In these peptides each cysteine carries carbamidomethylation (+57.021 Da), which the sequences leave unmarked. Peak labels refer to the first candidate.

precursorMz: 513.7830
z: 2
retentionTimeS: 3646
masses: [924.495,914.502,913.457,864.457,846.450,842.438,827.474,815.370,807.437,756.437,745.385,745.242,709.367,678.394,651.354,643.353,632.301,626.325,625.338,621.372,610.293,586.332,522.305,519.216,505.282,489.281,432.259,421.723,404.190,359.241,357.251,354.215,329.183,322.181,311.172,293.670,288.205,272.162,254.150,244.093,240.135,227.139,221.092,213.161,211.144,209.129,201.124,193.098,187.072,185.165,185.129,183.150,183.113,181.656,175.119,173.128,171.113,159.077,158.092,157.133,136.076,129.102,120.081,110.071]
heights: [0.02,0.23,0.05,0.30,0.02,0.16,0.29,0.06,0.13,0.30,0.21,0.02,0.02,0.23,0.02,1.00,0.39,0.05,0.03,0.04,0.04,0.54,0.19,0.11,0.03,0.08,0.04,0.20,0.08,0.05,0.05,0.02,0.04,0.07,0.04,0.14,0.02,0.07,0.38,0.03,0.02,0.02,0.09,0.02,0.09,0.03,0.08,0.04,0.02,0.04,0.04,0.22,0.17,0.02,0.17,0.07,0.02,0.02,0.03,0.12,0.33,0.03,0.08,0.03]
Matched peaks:
175.119	y1 +R
404.190	y3 +ND
519.216	y4 +D
632.301	y5 +L
745.385	y6 +L
842.438	y7 +P
421.723	y7++
185.129	b2 +LA
158.092	y1-NH3
157.133	a2
Candidate: LAPLLDNDR, 0.99
Chemical formula: C44H75N13O15
Precursor error: +0.9 ppm
Matched intensity: 20%
Bond coverage: 6 of 8
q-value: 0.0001
Likely also present: LSALGPGGLSR, 2+, precursor 514.30. Ions: b2 201.124, b3 272.162, y4 432.259, y5 489.281, y6 586.332, y7 643.353, y8 756.437, y9 827.474, y10 914.502

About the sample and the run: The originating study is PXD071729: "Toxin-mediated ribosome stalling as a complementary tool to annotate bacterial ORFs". Material from Mycobacterium tuberculosis H37Rv was analysed. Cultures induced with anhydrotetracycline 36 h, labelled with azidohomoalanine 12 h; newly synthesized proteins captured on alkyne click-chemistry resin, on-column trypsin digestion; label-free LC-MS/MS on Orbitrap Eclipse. The proteins had been digested by trypsin. MS used: Orbitrap Eclipse.